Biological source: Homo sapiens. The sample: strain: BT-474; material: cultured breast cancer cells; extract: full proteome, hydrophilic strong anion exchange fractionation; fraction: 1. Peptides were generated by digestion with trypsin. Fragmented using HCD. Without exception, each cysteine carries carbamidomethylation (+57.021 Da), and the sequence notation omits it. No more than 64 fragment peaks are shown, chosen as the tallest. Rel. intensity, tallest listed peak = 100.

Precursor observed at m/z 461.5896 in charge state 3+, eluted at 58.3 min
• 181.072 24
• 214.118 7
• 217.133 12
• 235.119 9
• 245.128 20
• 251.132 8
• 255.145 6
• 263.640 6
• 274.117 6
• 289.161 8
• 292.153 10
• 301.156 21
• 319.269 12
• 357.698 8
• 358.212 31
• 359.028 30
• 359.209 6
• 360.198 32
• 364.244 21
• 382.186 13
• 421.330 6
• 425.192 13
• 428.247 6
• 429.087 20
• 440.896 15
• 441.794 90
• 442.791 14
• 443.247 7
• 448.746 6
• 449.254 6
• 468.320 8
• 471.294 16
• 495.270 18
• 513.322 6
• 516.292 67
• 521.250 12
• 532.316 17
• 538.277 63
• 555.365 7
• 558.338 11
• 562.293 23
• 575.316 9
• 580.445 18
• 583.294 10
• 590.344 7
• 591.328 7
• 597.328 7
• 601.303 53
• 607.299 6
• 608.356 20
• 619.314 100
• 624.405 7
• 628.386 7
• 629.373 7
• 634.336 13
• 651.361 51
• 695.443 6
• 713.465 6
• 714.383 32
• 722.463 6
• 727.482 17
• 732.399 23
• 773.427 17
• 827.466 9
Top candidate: [Carbamyl]-HPFLLLGTTANR
Match probability: 0.99
PTMs: carbamylation on the N-terminus; Molecular formula: C62H99N19O17; Monoisotopic mass: 1381.7466 Da; Error: +0.2 ppm; Explained intensity: 44%; Backbone bonds with an ion: 8 of 11; Protein: Mannose-1-phosphate guanylyltransferase regulatory subunit alpha (GMPPA, Q96IJ6); Protein's organism: Homo sapiens; Residues the ladder does not order: P2-F3, N11-R12
Ion assignments:
m/z 181.072: b1
m/z 289.161: y2
m/z 301.156: y6-H2O²⁺
m/z 357.698: y7-H2O²⁺
m/z 358.212: int PFL
m/z 360.198: y3
m/z 425.192: b3
m/z 471.294: int PFLL
m/z 538.277: b4
m/z 562.293: y5
m/z 601.303: y6-H2O
m/z 619.314: y6
m/z 651.361: b5
m/z 714.383: y7-H2O
m/z 732.399: y7
m/z 827.466: y8-H2O